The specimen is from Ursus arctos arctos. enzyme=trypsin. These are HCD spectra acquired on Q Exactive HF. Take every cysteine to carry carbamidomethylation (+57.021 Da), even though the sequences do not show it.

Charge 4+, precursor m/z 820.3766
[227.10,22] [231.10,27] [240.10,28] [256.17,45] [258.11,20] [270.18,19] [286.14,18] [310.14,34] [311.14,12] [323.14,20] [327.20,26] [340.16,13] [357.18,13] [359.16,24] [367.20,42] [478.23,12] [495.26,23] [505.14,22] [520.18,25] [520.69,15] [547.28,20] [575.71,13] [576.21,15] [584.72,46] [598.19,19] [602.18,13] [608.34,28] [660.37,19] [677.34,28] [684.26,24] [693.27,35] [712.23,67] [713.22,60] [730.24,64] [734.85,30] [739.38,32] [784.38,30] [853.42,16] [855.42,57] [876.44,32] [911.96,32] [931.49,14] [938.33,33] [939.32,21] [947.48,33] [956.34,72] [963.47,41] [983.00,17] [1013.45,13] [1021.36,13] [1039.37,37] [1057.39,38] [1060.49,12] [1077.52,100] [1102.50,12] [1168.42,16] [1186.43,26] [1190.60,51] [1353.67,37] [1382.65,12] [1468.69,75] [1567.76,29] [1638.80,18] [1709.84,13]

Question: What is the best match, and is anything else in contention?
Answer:
- QPNCDDPETEQAALAAVDYINSHMLQGYK [0.99]

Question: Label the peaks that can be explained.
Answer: 227.10 = internal PE, 231.10 = internal ET, 240.10 = internal EQ-H2O, 256.17 = internal AAL, 258.11 = internal EQ, 286.14 = internal AVD, 323.14 = b3-NH3, 327.20 = internal AALA, 340.16 = b3, 357.18 = internal AAVD, 359.16 = internal TEQ, 367.20 = y3, 478.23 = y4-NH3, 495.26 = y4, 505.14 = internal NCDD, 598.19 = b5-NH3, 608.34 = y5, 677.34 = y11²⁺, 712.23 = b6-H2O, 713.22 = b6-NH3, 730.24 = b6, 734.85 = y12²⁺, 739.38 = y6, 784.38 = y13²⁺, 855.42 = y15²⁺, 876.44 = y7, 911.96 = y16²⁺, 938.33 = b8-H2O, 939.32 = b8-NH3, 947.48 = y17²⁺, 956.34 = b8, 963.47 = y8, 983.00 = y18²⁺, 1057.39 = b9, 1060.49 = y9-NH3, 1077.52 = y9, 1168.42 = b10-H2O, 1186.43 = b10, 1190.60 = y10, 1353.67 = y11, 1468.69 = y12, 1567.76 = y13, 1638.80 = y14, 1709.84 = y15

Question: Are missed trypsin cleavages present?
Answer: Missed sites: 0.